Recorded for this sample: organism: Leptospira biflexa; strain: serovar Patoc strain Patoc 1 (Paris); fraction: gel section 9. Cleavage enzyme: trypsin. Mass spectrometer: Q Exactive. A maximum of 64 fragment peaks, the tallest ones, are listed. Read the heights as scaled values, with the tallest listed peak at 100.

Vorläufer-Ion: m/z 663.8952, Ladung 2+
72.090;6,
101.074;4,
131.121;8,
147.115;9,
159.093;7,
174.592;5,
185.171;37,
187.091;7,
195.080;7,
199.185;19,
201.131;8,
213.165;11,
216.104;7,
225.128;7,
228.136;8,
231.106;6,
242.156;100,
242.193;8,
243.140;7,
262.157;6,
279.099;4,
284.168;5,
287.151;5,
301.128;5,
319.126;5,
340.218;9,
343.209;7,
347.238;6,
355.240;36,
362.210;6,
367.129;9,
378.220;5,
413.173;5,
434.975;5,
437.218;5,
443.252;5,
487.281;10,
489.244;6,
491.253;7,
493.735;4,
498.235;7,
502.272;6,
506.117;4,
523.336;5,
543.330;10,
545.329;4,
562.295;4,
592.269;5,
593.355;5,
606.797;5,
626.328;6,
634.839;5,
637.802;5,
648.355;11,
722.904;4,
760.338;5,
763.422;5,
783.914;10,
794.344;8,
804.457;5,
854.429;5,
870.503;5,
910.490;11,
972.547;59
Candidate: LQLPAGVSVDIKS
How sure: 90%
Modified residues: none | Theoretical neutral mass: 1325.7555 Da | Precursor error: +15.3 ppm | Share of listed intensity explained: 41% | Backbone bonds with an ion: 5 of 12 | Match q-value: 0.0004 | Neutral mass: 1325.776 Da
Identified fragments: 242.16 b2, 972.55 y10, 355.24 b3, 648.36 y6, 543.33 y11(2+), 228.14 int AGV, 225.13 b2-NH3, 343.21 int GVSV, 347.24 y3, 804.46 y8, 523.34 b5, 101.07 immonium Q